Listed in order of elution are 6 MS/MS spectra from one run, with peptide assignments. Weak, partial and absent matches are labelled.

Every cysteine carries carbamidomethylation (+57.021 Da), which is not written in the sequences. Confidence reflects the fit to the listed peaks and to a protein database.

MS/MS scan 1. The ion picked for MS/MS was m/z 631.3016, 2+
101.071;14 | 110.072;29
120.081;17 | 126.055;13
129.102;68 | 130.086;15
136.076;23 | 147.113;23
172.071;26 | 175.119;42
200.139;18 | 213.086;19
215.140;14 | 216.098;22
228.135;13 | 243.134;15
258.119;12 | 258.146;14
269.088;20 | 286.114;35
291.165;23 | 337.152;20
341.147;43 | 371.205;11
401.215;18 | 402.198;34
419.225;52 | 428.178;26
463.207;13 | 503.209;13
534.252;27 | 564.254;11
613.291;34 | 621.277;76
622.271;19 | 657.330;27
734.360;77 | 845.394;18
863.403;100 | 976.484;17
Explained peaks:
y8	863.40
y7	734.36
y6	621.28
y1	175.12
b3	286.11
b2	172.07
b3-NH3	269.09
internal NI-CO	200.14
y8-H2O	845.39
y9	976.48
internal IE	243.13
internal IE-CO	215.14
y4	463.21
internal NI	228.14
a3	258.12
y5	564.25
Putative IDs:
1. GNNIELGTACGR (99%)
Mods: only the fixed ones; Mass error: +0.4 ppm

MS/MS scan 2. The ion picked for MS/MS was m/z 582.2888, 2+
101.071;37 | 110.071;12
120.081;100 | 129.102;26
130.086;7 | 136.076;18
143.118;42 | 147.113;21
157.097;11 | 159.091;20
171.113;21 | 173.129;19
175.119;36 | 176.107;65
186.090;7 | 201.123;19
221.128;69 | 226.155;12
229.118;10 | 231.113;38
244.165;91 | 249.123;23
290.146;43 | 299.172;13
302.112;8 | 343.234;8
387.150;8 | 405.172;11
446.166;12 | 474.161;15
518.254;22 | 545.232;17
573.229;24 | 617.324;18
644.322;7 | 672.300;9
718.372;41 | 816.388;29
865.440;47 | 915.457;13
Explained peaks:
immonium F	120.08
y2	244.17
a2	221.13
b2-H2O	231.11
y7	816.39
y1-H2O	129.10
b2	249.12
y1	147.11
immonium W	159.09
internal GN[+0.9840]DW	474.16
y8	915.46
y2-H2O	226.16
y3	343.23
internal VGN[+0.9840]D	387.15
y1-NH3	130.09
Putative IDs:
1. FTVGN[+0.9840]DWVPK (95%)
Mods: deamidation on N5; Mass error: -2.4 ppm

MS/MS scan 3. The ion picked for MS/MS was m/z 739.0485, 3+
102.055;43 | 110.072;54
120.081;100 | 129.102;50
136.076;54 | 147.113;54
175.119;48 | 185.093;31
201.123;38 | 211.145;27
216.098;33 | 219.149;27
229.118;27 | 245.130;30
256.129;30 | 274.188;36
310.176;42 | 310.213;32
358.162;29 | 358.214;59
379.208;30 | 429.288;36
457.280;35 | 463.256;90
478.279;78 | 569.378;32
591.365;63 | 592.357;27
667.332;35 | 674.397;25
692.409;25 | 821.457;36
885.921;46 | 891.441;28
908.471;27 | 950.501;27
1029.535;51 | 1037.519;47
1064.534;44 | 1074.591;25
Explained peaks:
b5	478.28
b6	591.37
y1	147.11
immonium Y	136.08
immonium H	110.07
y1-H2O	129.10
y8	1037.52
b10	1064.53
immonium E	102.06
y2	310.18
internal ID-CO	201.12
b8	821.46
y5	667.33
b4	379.21
internal IDE	358.16
y7-NH3	891.44
y7	908.47
b9	950.50
internal ID	229.12
b7-H2O	674.40
b7	692.41
Putative IDs:
1. HGAIVLTEENLEQIDELYK as its M+1 isotope (99%)
Mods: none

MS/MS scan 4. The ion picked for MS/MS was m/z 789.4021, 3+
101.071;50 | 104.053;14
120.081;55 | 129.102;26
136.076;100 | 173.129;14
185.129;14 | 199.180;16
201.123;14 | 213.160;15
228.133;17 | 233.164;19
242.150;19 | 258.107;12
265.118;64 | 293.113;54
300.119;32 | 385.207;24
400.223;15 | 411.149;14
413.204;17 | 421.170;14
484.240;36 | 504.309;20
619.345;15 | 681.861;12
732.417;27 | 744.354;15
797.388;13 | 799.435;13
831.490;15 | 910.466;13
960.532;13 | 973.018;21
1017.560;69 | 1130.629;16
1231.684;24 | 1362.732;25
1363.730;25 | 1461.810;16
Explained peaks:
immonium Y	136.08
y9	1017.56
a2	265.12
b2	293.11
immonium Q	101.07
internal PSN[+0.9840]IA	484.24
internal PSN[+0.9840]	300.12
y6	732.42
y1-H2O	129.10
y12 isotope	1363.73
y12	1362.73
y11	1231.68
y18^2	973.02
y4	504.31
internal PSN[+0.9840]I	413.20
y10	1130.63
y13	1461.81
internal VL	213.16
y7	831.49
y5	619.35
b3	421.17
internal IA	185.13
immonium M	104.05
y8	960.53
y12^2	681.86
internal EQ	258.11
Putative IDs:
1. YEQPSN[+0.9840]IAVMTIGEVLDTQKK as its M+1 isotope (90%)
Mods: deamidation on N6

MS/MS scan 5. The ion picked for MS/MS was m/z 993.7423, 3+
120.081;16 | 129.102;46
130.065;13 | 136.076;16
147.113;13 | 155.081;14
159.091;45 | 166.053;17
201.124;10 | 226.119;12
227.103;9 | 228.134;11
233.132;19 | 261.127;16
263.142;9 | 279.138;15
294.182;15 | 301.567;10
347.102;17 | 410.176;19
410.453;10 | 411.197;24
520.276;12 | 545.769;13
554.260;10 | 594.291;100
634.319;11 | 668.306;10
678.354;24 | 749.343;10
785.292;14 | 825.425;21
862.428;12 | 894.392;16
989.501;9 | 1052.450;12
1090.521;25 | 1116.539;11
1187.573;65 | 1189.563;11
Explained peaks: no assignments
Putative IDs: none found

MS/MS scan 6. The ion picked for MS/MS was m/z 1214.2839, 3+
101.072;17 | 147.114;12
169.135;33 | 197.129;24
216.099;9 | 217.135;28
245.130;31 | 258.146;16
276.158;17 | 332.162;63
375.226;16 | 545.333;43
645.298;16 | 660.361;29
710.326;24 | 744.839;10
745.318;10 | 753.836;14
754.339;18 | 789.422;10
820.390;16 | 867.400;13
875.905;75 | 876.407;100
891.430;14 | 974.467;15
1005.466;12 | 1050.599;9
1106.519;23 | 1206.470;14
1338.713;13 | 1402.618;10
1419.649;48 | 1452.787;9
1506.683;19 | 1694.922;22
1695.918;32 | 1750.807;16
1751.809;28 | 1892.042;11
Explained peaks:
y16^2 isotope	876.41
y16^2	875.91
internal PFS	332.16
y13	1419.65
y5	545.33
internal VP-CO	169.14
b17 isotope	1695.92
internal PF	245.13
y6	660.36
internal PF-CO	217.14
y16 isotope	1751.81
internal VP	197.13
y13^2	710.33
y10	1106.52
b17	1694.92
y14	1506.68
y2	276.16
immonium Q	101.07
y7	820.39
y2-H2O	258.15
y16	1750.81
y3	375.23
y8	891.43
b13	1338.71
y16-NH3^2	867.40
y1	147.11
y9	1005.47
b16-H2O^2	789.42
y13-NH3	1402.62
y14-H2O^2	744.84
internal SQ	216.10
Putative IDs:
1. TSQSQLTSVVHGILSGVPVPFSPTDTNACN[+0.9840]GIVEK (90%)
Mods: deamidation on N30; Mass error: +5.7 ppm

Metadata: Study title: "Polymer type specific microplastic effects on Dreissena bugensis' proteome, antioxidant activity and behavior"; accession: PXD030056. Biological source: Dreissena rostriformis bugensis. Conditions of this sample: material: digestive gland. Proteolysis was carried out with trypsin. MS instrument: Q Exactive HF-X.